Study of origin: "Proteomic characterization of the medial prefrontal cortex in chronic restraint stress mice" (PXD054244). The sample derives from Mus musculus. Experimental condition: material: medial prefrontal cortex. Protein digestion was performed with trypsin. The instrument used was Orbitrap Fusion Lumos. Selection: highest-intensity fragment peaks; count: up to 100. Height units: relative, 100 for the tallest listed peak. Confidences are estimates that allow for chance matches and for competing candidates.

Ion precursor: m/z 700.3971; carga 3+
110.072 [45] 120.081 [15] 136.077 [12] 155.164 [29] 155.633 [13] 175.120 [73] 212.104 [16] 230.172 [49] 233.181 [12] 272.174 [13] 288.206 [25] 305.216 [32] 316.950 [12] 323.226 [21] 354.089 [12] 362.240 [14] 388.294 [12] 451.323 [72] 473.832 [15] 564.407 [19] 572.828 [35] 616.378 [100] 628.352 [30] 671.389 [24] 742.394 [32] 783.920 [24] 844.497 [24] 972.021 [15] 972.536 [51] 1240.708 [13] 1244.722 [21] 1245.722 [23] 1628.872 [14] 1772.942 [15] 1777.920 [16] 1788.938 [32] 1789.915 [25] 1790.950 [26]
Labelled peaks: y5 at 616.378, y1 at 175.120, intact tag at 305.216, b7 2+ at 742.394, b5 2+ at 628.352, y2 at 288.206, y7 at 844.497, b8-H2O 2+ at 783.920
Assignment: (tmtpro)-K(tmtpro)EMEELDTLNIR
Conf.: 0.90
Other candidates: none close
PTMs: a TMTpro tag on the N-terminus and a TMTpro tag on K1 | Molecular formula: C78[13C]14H157N19[15N]4O29S | Theoretical neutral mass: 2098.1589 Da | Intensity explained: 33% | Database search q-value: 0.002 | Protein: DDB1- and CUL4-associated factor 6 (Dcaf6, Q9DC22) | Residues: 710-721 | Precursor neutral mass: 2098.169 Da | Order taken from the database: K1-E5, L6-D7, T8-N10